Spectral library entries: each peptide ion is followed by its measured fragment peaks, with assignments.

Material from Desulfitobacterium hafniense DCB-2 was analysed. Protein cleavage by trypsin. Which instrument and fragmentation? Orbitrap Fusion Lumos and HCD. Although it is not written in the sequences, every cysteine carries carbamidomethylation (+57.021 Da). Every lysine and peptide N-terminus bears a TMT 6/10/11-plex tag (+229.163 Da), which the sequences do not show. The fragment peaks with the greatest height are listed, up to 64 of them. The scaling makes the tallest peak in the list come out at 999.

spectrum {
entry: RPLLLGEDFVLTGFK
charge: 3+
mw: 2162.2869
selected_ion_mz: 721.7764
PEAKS
101.0487 | 38;
106.9440 | 32;
110.9883 | 30;
115.2671 | 29;
115.8982 | 30;
116.2921 | 31;
120.0818 | 195 imm(F);
120.0845 | 30;
120.1873 | 37;
120.2710 | 40;
120.2991 | 30;
141.0089 | 35;
164.3369 | 39;
167.9427 | 41;
178.2501 | 343;
178.2566 | 120;
185.4637 | 55;
224.9084 | 51;
230.1723 | 527 tag ion;
285.0785 | 53;
315.2621 | 68;
341.2562 | 71;
343.2576 | 190;
355.2393 | 48;
376.2798 | 240 y1;
416.1528 | 52;
444.3066 | 149;
458.2856 | 119;
470.0762 | 61;
523.3502 | 165 y2;
526.3511 | 91;
552.3098 | 93;
557.3898 | 72;
559.3618 | 62;
562.3425 | 999 b8^2+;
579.3887 | 75 b3-NH3;
580.3718 | 384 y3;
599.8530 | 65;
621.8790 | 81;
622.3807 | 113;
635.8763 | 110 b9^2+;
636.3795 | 195;
637.3980 | 79;
647.3823 | 68;
668.0250 | 53;
671.4149 | 76;
681.4196 | 397 y4;
685.4095 | 91 b10^2+;
692.4726 | 63 b4-NH3;
794.5032 | 189 y5;
794.5909 | 70;
893.5747 | 91 y6;
1051.6960 | 83;
1083.7251 | 54;
1106.6615 | 65 b8-NH3;
1123.6755 | 389 b8;
1270.7455 | 104 b9;
1271.7490 | 182;
1341.8247 | 97
}
P(correct): 99%